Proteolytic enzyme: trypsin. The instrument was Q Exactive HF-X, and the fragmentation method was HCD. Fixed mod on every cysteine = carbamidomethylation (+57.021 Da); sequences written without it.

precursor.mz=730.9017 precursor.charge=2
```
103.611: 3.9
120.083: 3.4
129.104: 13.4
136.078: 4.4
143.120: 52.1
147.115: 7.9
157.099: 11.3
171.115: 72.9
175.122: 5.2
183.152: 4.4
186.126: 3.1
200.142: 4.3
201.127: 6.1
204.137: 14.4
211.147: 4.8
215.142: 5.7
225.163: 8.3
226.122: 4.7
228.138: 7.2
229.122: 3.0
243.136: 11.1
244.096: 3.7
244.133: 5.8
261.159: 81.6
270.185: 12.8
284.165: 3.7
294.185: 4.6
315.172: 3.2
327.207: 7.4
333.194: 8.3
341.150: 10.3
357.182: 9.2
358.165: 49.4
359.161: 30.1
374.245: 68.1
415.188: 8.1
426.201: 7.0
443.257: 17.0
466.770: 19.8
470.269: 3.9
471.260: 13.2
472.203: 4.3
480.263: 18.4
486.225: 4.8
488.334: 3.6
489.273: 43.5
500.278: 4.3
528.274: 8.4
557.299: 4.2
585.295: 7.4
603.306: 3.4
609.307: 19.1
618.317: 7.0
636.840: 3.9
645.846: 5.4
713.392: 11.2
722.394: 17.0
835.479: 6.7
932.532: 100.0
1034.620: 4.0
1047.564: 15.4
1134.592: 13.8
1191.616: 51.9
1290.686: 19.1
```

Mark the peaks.
175.122	y(1)+
333.194	y(3)+
480.263	y(4)+
609.307	y(5)+
722.394	y(6)+
835.479	y(7)+
932.532	y(8)+
466.770	y(8)++
1047.564	y(9)+
1134.592	y(10)+
1191.616	y(11)+
1290.686	y(12)+
645.846	y(12)++
171.115	b(2)+
270.185	b(3)+
327.207	b(4)+
636.840	y(12)-H2O++
143.120	a(2)+
129.104	internal VG-CO
157.099	internal VG
183.152	internal PL-CO
211.147	internal PL
215.142	internal LE-CO
226.122	internal VGS-H2O
243.136	internal LE
244.133	internal VGS
359.161	internal VGSD
120.083	imm F

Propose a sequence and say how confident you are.
* AVVGSDPLLEFGTR | 99%

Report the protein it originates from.
Nicotinate phosphoribosyltransferase (CKN69_00225, A0A2R7ZXR6, Carnobacterium divergens), residues 150 to 163.